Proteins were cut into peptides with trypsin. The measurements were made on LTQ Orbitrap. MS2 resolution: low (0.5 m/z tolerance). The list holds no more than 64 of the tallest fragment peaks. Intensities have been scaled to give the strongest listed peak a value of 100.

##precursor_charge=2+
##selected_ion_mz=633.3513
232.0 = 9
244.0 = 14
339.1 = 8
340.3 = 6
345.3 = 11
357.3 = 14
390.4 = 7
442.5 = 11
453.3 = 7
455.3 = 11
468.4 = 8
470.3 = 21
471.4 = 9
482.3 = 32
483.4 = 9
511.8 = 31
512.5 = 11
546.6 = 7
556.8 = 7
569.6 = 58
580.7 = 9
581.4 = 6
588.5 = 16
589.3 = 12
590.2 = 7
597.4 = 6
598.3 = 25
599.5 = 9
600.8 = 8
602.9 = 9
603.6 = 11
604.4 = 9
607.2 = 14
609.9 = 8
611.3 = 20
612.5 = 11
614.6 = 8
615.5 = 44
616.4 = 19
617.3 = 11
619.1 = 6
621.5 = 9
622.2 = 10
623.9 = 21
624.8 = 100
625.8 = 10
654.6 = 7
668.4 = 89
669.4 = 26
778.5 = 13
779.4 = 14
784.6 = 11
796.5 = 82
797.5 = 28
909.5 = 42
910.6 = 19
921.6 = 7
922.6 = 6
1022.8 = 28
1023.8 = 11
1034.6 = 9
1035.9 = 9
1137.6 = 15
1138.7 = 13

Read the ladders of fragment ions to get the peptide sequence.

The precursor is at m/z 633.3513, its charge is 2+, and its neutral mass is 1264.688 Da.

y series, C-terminal end first, starting from the mass of water plus a proton (19.018):
y2 232.0: +213.0 = a gap that may be G + R, or N + V (this step gives no order)
y3 345.3: +113.3 = L/I
y4 482.3: +137.0 = H
y5 611.3: +129.0 = E
y6 668.4: +57.1 = G
y7 796.5: +128.1 = K/Q
y8 909.5: +113.0 = L/I
y10 1137.6: +228.1 = a gap that may be D + L/I, or E + V, or M + P, or N + N (this step gives no order)
From the last y ion to the intact peptide (MH+): 128.1 = K/Q

With a proton (1.007) as the starting point, the b ladder from the N-terminus reads:
b ion 357.3: +356.3 = residues left unassigned
b ion 470.3: +113.0 = L/I
b ion 598.3: +128.0 = K/Q
b ion 784.6: +186.3 = a gap that may be W, or A + D, or E + G, or S + V (this step gives no order)
b ion 921.6: +137.0 = H
b ion 1034.6: +113.0 = L/I
Spacing between the final b ion and MH+ minus water: 213.1 = a gap that may be G + R, or N + V (this step gives no order)

Putting the steps together: (K/Q)[228.1]L(K/Q)GEHL[213.0]. This is not a full sequence. L is written for L/I.

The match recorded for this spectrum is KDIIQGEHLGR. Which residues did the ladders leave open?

Gap 228.1 -> DI (228.111)
Gap 213.0 -> GR (213.123)
Total: 1264.689 Da calculated, 1264.688 Da from the precursor.

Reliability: very strong, 99%
Peak assignments:
y2 232.0
y3 345.3
b3 357.3
b4-NH3 453.3
y8^2 455.3
b4 470.3
y4 482.3
y4+i 483.4
y9^2 511.8
y10^2 569.6
b5-NH3 581.4
b5 598.3
y5 611.3
parent-H2O^2 624.8
y6 668.4
y6+i 669.4
y7-H2O 778.5
y7-NH3 779.4
b7 784.6
y7 796.5
y7+i 797.5
y8 909.5
y8+i 910.6
b8 921.6
b9 1034.6
y10 1137.6
y10+i 1138.7